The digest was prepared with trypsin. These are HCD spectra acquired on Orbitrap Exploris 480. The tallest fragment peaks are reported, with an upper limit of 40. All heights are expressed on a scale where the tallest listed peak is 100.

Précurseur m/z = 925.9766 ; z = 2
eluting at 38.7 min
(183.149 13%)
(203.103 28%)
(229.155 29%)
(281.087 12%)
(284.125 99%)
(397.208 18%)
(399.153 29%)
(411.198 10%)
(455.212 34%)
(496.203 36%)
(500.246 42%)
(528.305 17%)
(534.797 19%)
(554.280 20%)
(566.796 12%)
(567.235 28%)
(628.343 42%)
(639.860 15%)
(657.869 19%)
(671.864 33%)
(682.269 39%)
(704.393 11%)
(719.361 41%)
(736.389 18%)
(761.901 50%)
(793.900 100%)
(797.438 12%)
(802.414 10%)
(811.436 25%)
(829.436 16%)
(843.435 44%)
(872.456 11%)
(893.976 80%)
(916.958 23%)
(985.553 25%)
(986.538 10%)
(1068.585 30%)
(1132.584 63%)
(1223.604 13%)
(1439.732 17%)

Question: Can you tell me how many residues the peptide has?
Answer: The peptide has 15 residues.

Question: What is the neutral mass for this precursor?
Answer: The expression (m/z − 1.00728) × 2 evaluates to 1849.939 Da.

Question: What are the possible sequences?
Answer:
  RDIDKPFLM(ox)PIEDVF - secure, 99%

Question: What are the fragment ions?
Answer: 793.900 (b13 2+) | 893.976 (precursor-CH4SO 2+) | 1132.584 (b9) | 843.435 (b14 2+) | 628.343 (b5) | 500.246 (b4) | 719.361 (y6) | 455.212 (int. PIED) | 671.864 (b11 2+) | 1068.585 (b9-CH4SO) | 985.553 (b8) | 554.280 (int. PIEDV) | 736.389 (b12 2+) | 1223.604 (y10) | 566.796 (b9 2+) | 872.456 (b7)

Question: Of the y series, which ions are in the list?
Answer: y6 and y10.

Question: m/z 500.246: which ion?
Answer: Ion: b4. m/z: 500.246. Corresponds to the first 4 residues (RDID), charge 1+.

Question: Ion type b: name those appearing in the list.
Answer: b4, b5, b7, b8, b9, b11, b12, b13 and b14.